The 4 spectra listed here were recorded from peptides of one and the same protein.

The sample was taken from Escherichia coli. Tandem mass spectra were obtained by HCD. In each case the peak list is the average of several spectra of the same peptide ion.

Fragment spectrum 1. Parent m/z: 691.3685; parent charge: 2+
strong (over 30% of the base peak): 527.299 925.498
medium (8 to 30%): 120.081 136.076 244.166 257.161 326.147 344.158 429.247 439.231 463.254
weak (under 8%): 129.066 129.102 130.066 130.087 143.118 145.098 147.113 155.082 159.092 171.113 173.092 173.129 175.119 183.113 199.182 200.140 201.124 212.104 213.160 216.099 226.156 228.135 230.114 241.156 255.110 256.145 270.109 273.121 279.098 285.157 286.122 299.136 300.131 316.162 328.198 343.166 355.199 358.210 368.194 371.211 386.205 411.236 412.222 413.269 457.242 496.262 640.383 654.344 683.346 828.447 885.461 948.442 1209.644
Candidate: ATGGGIPGMLPWPK [0.99]
What each peak is:
- y8, 925.50
- y4, 527.30
- y2, 244.17
- a6, 429.25
- b6-H2O, 439.23
- b5, 344.16
- b5-H2O, 326.15
- y8 2+, 463.25
- b2, 173.09
- internal-TGGG, 273.12
- internal-PGMLP, 496.26
- b6, 457.24
- y1-H2O, 129.10
- internal-GI-CO, 143.12
- y7, 828.45
- internal-PGM, 286.12
- y12, 1209.64
- b2-H2O, 155.08
- a2, 145.10
- y1, 147.11
- immonium W, 159.09
- b3-H2O, 212.10
- y5, 640.38
- a5, 316.16
- internal-GGGI, 285.16
- y2-H2O, 226.16
- internal-GGI, 228.14
- internal-GI, 171.11
- internal-TGG, 216.10
- b3, 230.11
- y1-NH3, 130.09

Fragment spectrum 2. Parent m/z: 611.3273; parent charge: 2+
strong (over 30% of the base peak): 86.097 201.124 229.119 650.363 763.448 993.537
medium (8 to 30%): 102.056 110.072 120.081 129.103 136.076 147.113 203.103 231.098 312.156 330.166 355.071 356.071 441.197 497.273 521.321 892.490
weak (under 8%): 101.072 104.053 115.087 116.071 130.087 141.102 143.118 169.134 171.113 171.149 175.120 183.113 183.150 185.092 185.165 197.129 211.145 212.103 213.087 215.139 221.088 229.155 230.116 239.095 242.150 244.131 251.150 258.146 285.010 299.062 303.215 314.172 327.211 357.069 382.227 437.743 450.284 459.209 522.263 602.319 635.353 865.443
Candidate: DITELEAFRK [0.99]
What each peak is:
- a2, 201.12
- immonium L/I, 86.10
- y8, 993.54
- y6, 763.45
- b2, 229.12
- y5, 650.36
- internal-TE, 231.10
- y7, 892.49
- y8 2+, 497.27
- y4, 521.32
- y1-H2O, 129.10
- immonium F, 120.08
- b3-H2O, 312.16
- internal-TE-CO, 203.10
- b3, 330.17
- y1, 147.11
- b4-H2O, 441.20
- immonium E, 102.06
- internal-IT-H2O, 197.13
- y1-NH3, 130.09
- internal-TE-H2O, 213.09
- prec-H2O 2+, 602.32
- internal-IT, 215.14
- b4, 459.21
- internal-LEA, 314.17
- y6 2+, 382.23
- y3, 450.28
- y7-H2O 2+, 437.74
- y2, 303.22

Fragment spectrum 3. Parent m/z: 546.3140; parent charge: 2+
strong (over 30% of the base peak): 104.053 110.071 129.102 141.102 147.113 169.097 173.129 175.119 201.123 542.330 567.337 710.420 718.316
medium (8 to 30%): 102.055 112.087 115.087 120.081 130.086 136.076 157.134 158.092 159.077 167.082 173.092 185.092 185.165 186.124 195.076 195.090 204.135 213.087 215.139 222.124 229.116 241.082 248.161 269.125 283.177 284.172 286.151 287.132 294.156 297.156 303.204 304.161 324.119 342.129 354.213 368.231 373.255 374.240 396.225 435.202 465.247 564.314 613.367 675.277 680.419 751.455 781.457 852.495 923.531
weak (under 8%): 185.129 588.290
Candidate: APAAAPAPAAGVK [0.99]
What each peak is:
- b2, 169.10
- y6, 542.33
- a2, 141.10
- y8, 710.42
- y1-H2O, 129.10
- y1, 147.11
- y1-NH3, 130.09
- y9, 781.46
- internal-PAAGV, 396.23
- y4, 374.24
- internal-PAAG, 297.16
- y10, 852.50
- y11, 923.53
- y7, 613.37
- internal-PAPAAG, 465.25
- b3-H2O, 222.12
- y3, 303.20

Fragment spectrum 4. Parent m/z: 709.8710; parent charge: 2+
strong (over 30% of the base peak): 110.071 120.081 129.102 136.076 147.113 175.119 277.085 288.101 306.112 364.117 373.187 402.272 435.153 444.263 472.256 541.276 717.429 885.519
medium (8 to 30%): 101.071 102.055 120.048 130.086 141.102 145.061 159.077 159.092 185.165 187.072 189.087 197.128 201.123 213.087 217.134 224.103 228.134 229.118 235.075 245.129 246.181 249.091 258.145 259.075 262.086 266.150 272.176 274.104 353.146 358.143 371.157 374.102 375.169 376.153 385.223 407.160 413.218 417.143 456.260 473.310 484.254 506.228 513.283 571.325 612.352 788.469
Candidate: ASM(ox)EVPAPFAGVVK [0.99]
What each peak is:
- y9, 885.52
- y7, 717.43
- immonium F, 120.08
- internal-PFAGV, 472.26
- b4, 435.15
- y1-H2O, 129.10
- y1, 147.11
- internal-PFAG, 373.19
- b3, 306.11
- internal-SM(ox)E, 364.12
- internal-PAPFAG, 541.28
- y4, 402.27
- b3-H2O, 288.10
- y1-NH3, 130.09
- y5, 473.31
- immonium E, 102.06
- internal-M(ox)EV, 376.15
- internal-PFAGVV, 571.33
- y2, 246.18
- internal-PAPFA, 484.25
- b4-H2O, 417.14
- internal-PAPF, 413.22
- a4, 407.16
- y8, 788.47
- b4-CH4SO, 371.16
- internal-M(ox)EV-H2O, 358.14
- internal-AGV, 228.13
- b2, 159.08
- internal-PAP, 266.15

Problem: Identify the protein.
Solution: Dihydrolipoyllysine-residue acetyltransferase component of pyruvate dehydrogenase complex (aceF, P06959).

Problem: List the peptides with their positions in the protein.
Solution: APAAAPAPAAGVK (195-207), ASMEVPAPFAGVVK (246-259), ATGGGIPGMLPWPK (378-391), DITELEAFRK (433-442).

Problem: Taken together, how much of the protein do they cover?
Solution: 51 of 630 residues covered (8%).